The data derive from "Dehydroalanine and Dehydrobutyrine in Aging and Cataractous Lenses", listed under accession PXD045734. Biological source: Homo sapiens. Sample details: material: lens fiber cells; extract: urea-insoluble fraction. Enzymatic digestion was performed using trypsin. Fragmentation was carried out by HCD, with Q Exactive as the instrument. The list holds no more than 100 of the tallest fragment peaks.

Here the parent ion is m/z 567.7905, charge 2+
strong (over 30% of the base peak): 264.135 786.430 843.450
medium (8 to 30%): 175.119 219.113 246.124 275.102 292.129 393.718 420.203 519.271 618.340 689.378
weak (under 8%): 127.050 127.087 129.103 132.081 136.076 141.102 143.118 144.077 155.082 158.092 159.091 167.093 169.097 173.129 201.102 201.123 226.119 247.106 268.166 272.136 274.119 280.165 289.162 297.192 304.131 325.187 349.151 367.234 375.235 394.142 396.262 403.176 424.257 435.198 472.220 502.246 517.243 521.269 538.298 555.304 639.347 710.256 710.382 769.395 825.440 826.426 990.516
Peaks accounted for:
GP-CO internal	127.087
PA-CO internal	141.102
GP internal	155.082
y1-NH3	158.092
PA internal	169.097
y1	175.119
GPA internal	226.119
a2	264.135
PAV internal	268.166
y2-NH3	272.136
b2-H2O	274.119
y2	289.162
b2	292.129
GPAV internal	325.187
b3	349.151
PAVV internal	367.234
y7(2+)	393.718
y3-NH3	403.176
y3	420.203
y4-NH3	502.246
b5	517.243
y4	519.271
y5	618.340
y6	689.378
y7	786.430
y8-NH3	826.426
y8	843.450
y9	990.516
Top hit: [Carbamidomethyl]-SFGPAVVMNR (75%) / something unlisted (25%)
Neutral mass: 1133.566 Da